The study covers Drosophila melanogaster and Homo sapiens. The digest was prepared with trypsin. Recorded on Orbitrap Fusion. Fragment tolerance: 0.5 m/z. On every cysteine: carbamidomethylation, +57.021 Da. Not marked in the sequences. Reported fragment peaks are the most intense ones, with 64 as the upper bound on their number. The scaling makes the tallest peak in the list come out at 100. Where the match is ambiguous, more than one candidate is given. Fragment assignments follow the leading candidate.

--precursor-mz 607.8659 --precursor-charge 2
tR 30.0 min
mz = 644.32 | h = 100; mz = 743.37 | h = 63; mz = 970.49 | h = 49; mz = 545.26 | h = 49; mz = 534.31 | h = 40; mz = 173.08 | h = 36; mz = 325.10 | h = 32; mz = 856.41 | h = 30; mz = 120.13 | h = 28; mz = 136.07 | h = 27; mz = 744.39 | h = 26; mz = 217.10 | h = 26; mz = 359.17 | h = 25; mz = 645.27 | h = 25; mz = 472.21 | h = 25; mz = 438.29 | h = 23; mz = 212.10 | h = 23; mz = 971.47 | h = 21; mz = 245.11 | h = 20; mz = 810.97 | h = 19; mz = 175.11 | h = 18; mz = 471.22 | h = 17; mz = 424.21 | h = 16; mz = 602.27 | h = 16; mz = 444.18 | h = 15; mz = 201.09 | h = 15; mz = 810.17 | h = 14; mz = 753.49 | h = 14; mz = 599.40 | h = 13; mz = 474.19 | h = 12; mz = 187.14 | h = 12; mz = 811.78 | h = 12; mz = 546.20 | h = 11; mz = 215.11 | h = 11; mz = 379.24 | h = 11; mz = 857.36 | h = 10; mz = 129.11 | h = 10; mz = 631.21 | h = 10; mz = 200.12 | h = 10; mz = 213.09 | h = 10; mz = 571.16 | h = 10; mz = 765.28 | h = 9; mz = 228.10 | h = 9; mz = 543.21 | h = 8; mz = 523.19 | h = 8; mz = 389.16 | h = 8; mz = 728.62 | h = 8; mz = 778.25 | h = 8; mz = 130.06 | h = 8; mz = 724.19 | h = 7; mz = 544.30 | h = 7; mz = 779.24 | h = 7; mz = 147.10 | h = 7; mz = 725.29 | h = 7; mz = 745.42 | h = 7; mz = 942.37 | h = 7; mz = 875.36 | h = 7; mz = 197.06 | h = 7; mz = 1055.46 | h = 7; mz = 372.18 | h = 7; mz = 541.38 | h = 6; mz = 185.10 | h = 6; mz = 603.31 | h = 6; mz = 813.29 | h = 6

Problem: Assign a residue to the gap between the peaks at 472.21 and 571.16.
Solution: The peaks are 98.95 apart, matching valine (V) with residue mass 99.07.

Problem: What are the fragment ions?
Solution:
y1 175.11
a2 217.10
b2 245.11
b3 359.17
y3 389.16
a4 444.18
y4-NH3 471.22
b4 472.21
y10^2 534.31
a5 543.21
y5 545.26
y5 isotope 546.20
b5 571.16
y6 644.32
y6 isotope 645.27
y7 743.37
y7 isotope 744.39
y8 856.41
y8 isotope 857.36
y9 970.49
y9 isotope 971.47

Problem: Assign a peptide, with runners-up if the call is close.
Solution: FPNLVVGVLTR
Est. probability: 99%

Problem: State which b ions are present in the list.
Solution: b2, b3, b4 and b5.

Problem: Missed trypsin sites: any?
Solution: Zero missed sites.

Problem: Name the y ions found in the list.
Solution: y1, y3, y5, y6, y7, y8, y9 and y10.

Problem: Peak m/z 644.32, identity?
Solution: m/z 644.32 is due to y6, that is, the last 6 residues (VGVLTR), charge 1+.